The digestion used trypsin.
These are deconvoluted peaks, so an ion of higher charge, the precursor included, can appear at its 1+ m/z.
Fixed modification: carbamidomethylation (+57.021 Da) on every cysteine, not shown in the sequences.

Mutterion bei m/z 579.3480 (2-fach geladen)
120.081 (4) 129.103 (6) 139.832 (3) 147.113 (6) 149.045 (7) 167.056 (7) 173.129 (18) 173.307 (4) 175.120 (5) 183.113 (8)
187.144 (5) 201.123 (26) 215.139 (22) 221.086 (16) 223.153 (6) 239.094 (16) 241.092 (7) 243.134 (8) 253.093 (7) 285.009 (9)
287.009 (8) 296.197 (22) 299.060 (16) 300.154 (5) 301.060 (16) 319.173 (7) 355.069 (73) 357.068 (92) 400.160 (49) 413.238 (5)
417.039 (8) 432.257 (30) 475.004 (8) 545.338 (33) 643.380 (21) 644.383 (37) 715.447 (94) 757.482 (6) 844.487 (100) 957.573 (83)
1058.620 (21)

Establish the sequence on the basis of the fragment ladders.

The precursor ion at m/z 579.3480 carries charge 2+, so its neutral mass is 1156.681 Da.

y fragments, read from the C-terminus, starting with one water and one proton (19.018):
y1 175.120: +156.102 = R
y3 319.173: +144.053 = a mass that would fit G + S
y4 432.257: +113.084 = L/I
y5 545.338: +113.081 = L/I
y7 715.447: +170.109 = a mass that would fit A + V, or G + L/I
y8 844.487: +129.040 = E
y9 957.573: +113.086 = L/I
y10 1058.620: +101.047 = T
End of the y ladder to MH+: 99.07 = V

Reading, N- to C-terminus: VTLE[170.109 Da]LL[144.053 Da]R (unresolved stretches are given as masses). Any L could be I.

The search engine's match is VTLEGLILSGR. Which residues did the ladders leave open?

GL accounts for the 170.109 gap (calc. 170.106).
SG accounts for the 144.053 gap (calc. 144.053).
The peptide's calculated mass is 1156.682 Da.

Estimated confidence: firm
Fragment matches:
844.487 y8
715.447 y7
957.573 y9
545.338 y5
432.257 y4
201.123 b2
296.197 b3-18
215.139 internal TL
1058.620 y10
173.129 a2
243.134 internal LE
183.113 b2-18
319.173 y3
300.154 internal LEG
175.120 y1
413.238 internal LEGL
187.144 internal TL-28